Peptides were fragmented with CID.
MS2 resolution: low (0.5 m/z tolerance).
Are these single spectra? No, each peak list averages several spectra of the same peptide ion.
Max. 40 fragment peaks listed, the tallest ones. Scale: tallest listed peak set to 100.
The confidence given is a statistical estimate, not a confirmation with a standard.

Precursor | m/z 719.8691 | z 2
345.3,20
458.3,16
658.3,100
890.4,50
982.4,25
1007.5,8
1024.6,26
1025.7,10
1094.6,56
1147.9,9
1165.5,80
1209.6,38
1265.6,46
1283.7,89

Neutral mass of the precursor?
1437.724 Da, i.e. (m/z − 1.00728) × 2.

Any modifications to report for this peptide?
Yes, this peptide carries a TMT 6/10/11-plex tag on the N-terminus and carbamidomethylation on C6.

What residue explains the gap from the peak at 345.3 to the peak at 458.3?
Spacing 113.0 -> leucine or isoleucine (L/I), residue mass 113.1.

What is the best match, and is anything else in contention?
(+229.16)-ANENYC(+57.02)LAVR
Estimated confidence: confident, 99%

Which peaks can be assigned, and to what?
[(345.3, "y3"), (458.3, "y4"), (658.3, "b4"), (1007.5, "y8-NH3"), (1024.6, "y8"), (1025.7, "y8 13C"), (1094.6, "b7"), (1165.5, "b8")]

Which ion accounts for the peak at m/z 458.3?
m/z 458.3 represents y4, namely the last 4 residues (LAVR), charge 1+.